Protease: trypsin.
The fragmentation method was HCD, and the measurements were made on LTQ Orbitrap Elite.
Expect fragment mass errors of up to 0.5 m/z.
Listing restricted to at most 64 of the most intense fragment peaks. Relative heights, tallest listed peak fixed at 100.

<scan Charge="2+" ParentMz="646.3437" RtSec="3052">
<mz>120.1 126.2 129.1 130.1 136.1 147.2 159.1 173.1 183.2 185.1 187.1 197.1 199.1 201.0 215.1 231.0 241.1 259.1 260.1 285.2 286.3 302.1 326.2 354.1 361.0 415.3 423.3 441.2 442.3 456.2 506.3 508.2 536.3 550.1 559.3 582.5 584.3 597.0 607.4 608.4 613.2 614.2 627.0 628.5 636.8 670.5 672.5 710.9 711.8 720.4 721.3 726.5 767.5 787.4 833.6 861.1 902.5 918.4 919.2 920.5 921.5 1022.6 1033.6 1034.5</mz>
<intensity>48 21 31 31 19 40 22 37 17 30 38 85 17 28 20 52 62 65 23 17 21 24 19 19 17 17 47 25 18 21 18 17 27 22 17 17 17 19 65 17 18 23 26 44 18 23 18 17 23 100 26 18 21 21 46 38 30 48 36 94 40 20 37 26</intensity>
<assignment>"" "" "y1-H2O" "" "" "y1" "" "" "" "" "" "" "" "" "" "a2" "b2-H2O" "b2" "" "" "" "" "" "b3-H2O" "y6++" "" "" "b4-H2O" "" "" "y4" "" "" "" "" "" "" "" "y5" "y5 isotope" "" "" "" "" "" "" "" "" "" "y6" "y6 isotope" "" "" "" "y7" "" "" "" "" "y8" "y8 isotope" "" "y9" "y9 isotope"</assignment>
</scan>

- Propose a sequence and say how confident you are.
  EEISLITDMLK [99%]

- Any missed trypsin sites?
  No missed sites.

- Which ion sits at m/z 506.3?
  mz=506.3; ion=y4; description=the last 4 residues (DMLK), charge 1+

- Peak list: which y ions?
  y1, y4, y5, y6, y7, y8 and y9.